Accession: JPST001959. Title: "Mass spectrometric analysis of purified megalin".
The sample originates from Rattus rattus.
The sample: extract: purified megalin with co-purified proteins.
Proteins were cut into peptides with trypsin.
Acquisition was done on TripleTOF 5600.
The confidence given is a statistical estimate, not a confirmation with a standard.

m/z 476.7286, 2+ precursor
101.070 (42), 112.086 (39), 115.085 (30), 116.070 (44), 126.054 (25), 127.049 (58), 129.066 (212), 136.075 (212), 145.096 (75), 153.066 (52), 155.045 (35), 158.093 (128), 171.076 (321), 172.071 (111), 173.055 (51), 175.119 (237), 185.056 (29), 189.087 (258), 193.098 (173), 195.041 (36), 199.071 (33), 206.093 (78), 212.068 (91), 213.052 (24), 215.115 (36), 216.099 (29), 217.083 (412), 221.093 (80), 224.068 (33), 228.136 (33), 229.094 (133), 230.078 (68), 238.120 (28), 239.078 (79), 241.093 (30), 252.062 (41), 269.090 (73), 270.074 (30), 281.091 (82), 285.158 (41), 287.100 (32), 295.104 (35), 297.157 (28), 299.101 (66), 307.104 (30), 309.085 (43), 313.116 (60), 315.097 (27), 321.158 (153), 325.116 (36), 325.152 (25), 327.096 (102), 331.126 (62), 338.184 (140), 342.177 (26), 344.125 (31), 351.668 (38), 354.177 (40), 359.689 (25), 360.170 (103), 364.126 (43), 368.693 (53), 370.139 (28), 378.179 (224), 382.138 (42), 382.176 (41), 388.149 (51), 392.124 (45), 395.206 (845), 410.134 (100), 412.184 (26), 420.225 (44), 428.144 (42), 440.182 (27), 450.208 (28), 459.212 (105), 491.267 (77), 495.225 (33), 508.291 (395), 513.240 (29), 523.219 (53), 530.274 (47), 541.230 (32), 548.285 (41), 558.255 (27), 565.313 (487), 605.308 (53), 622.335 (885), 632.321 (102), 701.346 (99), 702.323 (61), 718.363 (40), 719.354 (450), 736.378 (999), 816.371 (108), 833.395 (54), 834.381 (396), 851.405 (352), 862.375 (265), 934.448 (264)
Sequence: TDNGGLGYR
Probability correct: 99%
Precursor error: +1.7 ppm | Matched intensity: 67% | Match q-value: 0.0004 | Neutral mass: 951.443 Da | Stretches of unproven order: none
Fragment assignments: {"112.086": "Imm-R-17", "136.075": "Imm-Y", "158.093": "y1-17", "172.071": "NG internal", "175.119": "y1", "189.087": "a2", "193.098": "GY-28 internal", "199.071": "b2-18", "217.083": "b2", "221.093": "GY internal", "228.136": "GGL internal", "229.094": "NGG internal", "230.078": "DN internal", "285.158": "GGLG internal", "287.100": "DNG internal", "313.116": "b3-18", "321.158": "y2-17", "331.126": "b3", "338.184": "y2", "342.177": "NGGL internal", "344.125": "DNGG internal", "368.693": "y7^2", "370.139": "b4-18", "378.179": "y3-17", "388.149": "b4", "395.206": "y3", "428.144": "b5-17", "491.267": "y4-17", "508.291": "y4", "541.230": "b6-17", "548.285": "y5-17", "558.255": "b6", "565.313": "y5", "605.308": "y6-17", "622.335": "y6", "719.354": "y7-17", "736.378": "y7", "833.395": "y8-18", "834.381": "y8-17", "851.405": "y8"}